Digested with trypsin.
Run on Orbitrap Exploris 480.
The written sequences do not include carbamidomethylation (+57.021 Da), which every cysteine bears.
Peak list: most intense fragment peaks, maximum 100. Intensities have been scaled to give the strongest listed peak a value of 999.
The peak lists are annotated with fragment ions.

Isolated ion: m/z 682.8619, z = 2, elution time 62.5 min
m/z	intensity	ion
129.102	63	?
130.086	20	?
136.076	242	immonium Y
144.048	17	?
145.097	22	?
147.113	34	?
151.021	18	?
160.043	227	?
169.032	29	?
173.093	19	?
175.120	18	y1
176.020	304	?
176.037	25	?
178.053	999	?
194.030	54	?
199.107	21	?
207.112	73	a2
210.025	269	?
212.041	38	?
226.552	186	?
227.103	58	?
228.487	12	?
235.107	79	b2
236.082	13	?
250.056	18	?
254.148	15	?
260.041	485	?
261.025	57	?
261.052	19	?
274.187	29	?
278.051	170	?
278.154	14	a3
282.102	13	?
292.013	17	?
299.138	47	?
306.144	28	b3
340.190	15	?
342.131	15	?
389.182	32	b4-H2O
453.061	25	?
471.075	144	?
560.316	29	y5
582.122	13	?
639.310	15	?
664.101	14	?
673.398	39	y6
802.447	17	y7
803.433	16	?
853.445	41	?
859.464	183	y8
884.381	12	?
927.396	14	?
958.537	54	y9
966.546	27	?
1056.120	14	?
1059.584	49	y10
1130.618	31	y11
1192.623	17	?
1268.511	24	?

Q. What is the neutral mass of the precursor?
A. With 1.00728 as the proton mass, (m/z − 1.00728) × 2 = 1363.709 Da.

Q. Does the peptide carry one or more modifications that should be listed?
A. No, none to report.

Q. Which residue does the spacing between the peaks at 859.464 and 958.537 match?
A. The peaks are 99.073 apart, matching valine (V) with residue mass 99.068.

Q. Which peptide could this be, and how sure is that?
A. AYATVGEISNALR
Confidence: almost certain
Also possible: -

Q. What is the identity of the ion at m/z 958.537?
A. m/z 958.537 = y9; the last 9 residues (VGEISNALR), charge 1+.